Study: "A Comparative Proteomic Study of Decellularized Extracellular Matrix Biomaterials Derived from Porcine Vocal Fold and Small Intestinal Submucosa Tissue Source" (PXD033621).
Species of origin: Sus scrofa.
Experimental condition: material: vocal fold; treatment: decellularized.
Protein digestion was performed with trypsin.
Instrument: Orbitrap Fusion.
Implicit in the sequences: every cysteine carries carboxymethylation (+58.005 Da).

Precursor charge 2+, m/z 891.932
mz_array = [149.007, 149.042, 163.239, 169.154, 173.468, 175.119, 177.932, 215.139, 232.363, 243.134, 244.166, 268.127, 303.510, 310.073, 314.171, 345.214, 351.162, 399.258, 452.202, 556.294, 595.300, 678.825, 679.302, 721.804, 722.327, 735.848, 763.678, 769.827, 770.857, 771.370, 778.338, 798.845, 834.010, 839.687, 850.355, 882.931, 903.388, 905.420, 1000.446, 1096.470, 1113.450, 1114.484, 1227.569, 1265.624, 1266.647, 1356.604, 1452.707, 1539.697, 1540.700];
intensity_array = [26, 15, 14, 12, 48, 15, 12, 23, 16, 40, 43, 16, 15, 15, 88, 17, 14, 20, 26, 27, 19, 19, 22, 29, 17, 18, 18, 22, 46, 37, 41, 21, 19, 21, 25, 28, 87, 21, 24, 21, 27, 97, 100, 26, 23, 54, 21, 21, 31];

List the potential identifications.
LEALELNECIDHTPK
ID confidence: 99%

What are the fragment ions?
y10 at 1227.569, y9 at 1114.484, b3 at 314.171, y11 at 1356.604, y2 at 244.166, b2 at 243.134, b13 iso1 at 1540.700, precursor-H2O(2+) at 882.931, b5 at 556.294, y8 at 1000.446, a2 at 215.139, y9-H2O at 1096.470, b13 at 1539.697, y3 at 345.214

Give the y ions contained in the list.
y2, y3, y8, y9, y10 and y11.